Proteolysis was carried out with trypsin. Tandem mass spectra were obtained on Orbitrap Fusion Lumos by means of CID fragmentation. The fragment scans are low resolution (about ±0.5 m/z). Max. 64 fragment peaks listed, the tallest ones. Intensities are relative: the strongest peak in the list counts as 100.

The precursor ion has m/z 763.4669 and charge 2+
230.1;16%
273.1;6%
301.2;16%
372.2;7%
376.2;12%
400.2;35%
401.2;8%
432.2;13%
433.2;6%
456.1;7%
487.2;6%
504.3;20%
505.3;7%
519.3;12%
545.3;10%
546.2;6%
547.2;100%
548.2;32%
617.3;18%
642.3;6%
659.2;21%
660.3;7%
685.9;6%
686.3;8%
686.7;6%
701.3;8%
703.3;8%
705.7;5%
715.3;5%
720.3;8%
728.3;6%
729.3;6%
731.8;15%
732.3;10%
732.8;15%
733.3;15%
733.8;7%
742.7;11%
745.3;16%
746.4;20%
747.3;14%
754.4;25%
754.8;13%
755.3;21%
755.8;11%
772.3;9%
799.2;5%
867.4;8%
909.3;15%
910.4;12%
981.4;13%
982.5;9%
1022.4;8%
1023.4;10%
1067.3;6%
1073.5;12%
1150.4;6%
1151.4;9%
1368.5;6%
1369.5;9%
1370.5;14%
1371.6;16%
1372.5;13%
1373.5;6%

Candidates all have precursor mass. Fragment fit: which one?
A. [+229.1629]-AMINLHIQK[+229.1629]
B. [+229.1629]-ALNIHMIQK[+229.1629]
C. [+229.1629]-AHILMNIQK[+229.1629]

Option A, [+229.1629]-AMINLHIQK[+229.1629]. Number of matched b and y ions: 15 for A, 7 for B and 10 for C.

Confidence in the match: confident, 99%
Annotated peaks: a1 (273.1); b1 (301.2); y1 (376.2); b2 (432.2); y2-NH3 (487.2); y2 (504.3); y2 isotope (505.3); b3 (545.3); y3 (617.3); b4-NH3 (642.3); b4 (659.2); b4 isotope (660.3); b5 (772.3); y5 (867.4); b6 (909.3); y6 (981.4); y6 isotope (982.5); b7 (1022.4); b8 (1150.4)